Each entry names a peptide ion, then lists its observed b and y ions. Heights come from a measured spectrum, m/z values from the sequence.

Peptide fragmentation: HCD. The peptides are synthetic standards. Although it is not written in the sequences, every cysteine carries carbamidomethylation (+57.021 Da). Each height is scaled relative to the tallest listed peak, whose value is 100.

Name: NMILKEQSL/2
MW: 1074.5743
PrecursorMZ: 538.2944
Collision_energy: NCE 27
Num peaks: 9
132.10 29 y1
219.13 24 y2
246.09 64 b2
359.17 39 b3
481.27 9 y8(2+)
604.33 22 y5
717.41 100 y6
830.50 83 y7
944.49 11 b8

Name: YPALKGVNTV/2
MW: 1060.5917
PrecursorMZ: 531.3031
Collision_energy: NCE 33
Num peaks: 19
118.09 23 y1
219.13 49 y2
261.12 42 b2
332.16 19 b3
333.18 7 y3
422.24 3 b8(2+)
445.24 10 b4
449.77 100 y9(2+)
472.76 4 b9(2+)
489.27 4 y5
573.34 8 b5
617.36 34 y6
630.36 7 b6
729.43 16 b7
730.45 46 y7
801.48 90 y8
843.47 18 b8
898.54 53 y9
944.52 9 b9

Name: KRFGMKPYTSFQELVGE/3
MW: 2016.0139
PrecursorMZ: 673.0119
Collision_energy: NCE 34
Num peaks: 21
148.06 50 y1
205.08 87 y2
285.20 4 b2
304.15 13 y3
374.72 2 b6(2+)
417.23 1 y4
423.24 1 b7(2+)
504.78 1 b8(2+)
555.30 3 b9(2+)
598.82 6 b10(2+)
620.33 7 b5
672.35 28 b11(2+)
736.38 37 b12(2+)
748.43 18 b6
800.90 100 b13(2+)
857.44 50 b14(2+)
906.98 9 b15(2+)
935.49 3 b16(2+)
1008.54 4 b8
1109.59 2 b9
1196.62 1 b10